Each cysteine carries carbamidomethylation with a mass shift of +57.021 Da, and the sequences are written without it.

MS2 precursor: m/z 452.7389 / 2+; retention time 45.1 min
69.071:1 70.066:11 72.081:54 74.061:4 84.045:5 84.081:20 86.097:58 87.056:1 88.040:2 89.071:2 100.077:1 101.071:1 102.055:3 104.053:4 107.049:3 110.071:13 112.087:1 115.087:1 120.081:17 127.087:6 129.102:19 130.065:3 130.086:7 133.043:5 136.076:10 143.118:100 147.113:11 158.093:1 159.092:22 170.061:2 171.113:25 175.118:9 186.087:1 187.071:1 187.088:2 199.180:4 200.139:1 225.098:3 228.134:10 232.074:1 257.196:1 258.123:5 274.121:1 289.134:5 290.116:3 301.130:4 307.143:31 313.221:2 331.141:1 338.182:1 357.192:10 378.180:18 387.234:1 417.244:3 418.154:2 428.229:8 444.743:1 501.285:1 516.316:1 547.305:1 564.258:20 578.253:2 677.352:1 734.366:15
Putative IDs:
  AVGIWACK, 99%
Molecular formula: C41H65N11O10S; Mass error: -0.5 ppm; Share of listed intensity explained: 77%; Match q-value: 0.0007; Protein's organism: Dreissena polymorpha
Explained peaks:
72.081,imm V
84.081,imm K-NH3
86.097,imm L/I
129.102,y1-H2O
130.086,y1-NH3
133.043,imm C(cam)
143.118,a2
147.113,y1
159.092,imm W
171.113,b2
200.139,a3
228.134,b3
232.074,internal AC
258.123,internal WA
274.121,y4-NH3²⁺
289.134,y2-H2O
290.116,y2-NH3
307.143,y2
357.192,internal GIW
378.180,y3
418.154,internal WAC
428.229,internal GIWA
564.258,y4
734.366,y6

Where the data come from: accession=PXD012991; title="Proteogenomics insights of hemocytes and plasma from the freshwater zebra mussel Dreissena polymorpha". The origin of the sample is Dreissena polymorpha. Proteolysis: trypsin. Run on Q Exactive.